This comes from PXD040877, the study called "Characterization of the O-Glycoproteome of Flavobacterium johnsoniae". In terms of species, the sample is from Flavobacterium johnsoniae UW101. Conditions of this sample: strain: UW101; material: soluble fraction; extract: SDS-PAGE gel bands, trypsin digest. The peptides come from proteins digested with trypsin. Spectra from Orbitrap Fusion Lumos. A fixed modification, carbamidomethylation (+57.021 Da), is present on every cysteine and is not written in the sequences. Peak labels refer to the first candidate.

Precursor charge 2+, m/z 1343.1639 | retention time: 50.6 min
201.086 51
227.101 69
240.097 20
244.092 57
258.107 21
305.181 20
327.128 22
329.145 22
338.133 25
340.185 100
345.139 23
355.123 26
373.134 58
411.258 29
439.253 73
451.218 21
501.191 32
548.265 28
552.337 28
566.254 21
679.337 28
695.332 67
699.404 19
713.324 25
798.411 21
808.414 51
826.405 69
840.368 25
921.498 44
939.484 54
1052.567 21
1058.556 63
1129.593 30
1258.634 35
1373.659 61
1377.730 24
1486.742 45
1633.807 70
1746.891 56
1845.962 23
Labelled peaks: internal PEL (340.185) | internal PELV (439.253) | y14 (1633.807) | internal PE (227.101) | y6 (695.332) | y9 (1058.556) | y12 (1373.659) | b4 (373.134) | b3 (244.092) | y15 (1746.891) | y7 (808.414) | internal AE (201.086) | y13 (1486.742) | y8 (921.498) | y11 (1258.634) | b5 (501.191) | y10 (1129.593) | internal PELVI (552.337) | y5 (548.265) | b4-H2O (355.123) | b8 (840.368) | y16 (1845.962) | a4 (345.139) | internal AEQ (329.145) | internal EQ (258.107) | internal EQ-H2O (240.097) | y3 (305.181) | internal PELVIF (699.404)
Possible identities: {"GDAEQPELVIFIDEAHLIFNEASK": "99%"}
Chemical formula: C121H185N29O40
Monoisotopic mass: 2684.3334 Da
From protein: Helicase HerA-like C-terminal domain-containing protein (Fjoh_0494, A5FMP5)
Location: 278-301
Precursor neutral mass: 2684.313 Da
Residues the ladder does not order: G1-A3, P6-L8, N20-E21, A22-K24